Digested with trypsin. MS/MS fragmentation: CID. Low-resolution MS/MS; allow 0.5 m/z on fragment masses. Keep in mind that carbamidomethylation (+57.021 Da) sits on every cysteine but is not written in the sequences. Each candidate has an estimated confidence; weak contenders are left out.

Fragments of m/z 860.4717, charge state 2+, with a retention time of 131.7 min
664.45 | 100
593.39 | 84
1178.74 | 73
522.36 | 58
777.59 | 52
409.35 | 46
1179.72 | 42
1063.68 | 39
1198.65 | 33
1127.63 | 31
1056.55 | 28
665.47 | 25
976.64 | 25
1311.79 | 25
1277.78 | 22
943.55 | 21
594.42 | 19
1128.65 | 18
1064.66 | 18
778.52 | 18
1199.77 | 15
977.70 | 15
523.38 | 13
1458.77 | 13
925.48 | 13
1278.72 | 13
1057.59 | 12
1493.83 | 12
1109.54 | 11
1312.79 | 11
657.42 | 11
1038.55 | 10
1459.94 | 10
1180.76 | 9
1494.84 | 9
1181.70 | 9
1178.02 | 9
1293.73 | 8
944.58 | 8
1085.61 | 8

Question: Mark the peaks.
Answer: y3 +FSR (409.35), y4 +L (522.36), y5 +A (593.39), y6 +A (664.45), y7 +L (777.59), y9 +QA (976.64), y10 +S (1063.68), y11 +D (1178.74), y12 +V (1277.78), y14 +SE (1493.83), b6 (657.42), b9 +SQA (943.55), b10 +L (1056.55), b11 +A (1127.63), b12 +A (1198.65), b13 +L (1311.79), b14 +F (1458.77), b9-H2O (925.48), b10-H2O (1038.55), b13-H2O (1293.73), y4+i (523.38), y5+i (594.42), y6+i (665.47), y7+i (778.52), b9+i (944.58), y9+i (977.70), b10+i (1057.59), y10+i (1064.66), b11+i (1128.65), y11+i (1179.72), b12+i (1199.77), y12+i (1278.72), b13+i (1312.79), b14+i (1459.94), y14+i (1494.84)

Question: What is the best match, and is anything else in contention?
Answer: LLSEVDSQALAALFSR (99%)

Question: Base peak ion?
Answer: The ion y6 accounts for m/z 664.45: the last 6 residues (AALFSR), charge 1+.

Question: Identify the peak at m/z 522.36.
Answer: m/z 522.36 corresponds to y4, i.e. the last 4 residues (LFSR), charge 1+.

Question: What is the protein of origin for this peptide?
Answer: Putative carboxylesterase (Bd0283, Q6MR18, Bdellovibrio bacteriovorus), residues 213 to 228.

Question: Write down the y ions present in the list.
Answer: y3, y4, y5, y6, y7, y9, y10, y11, y12 and y14.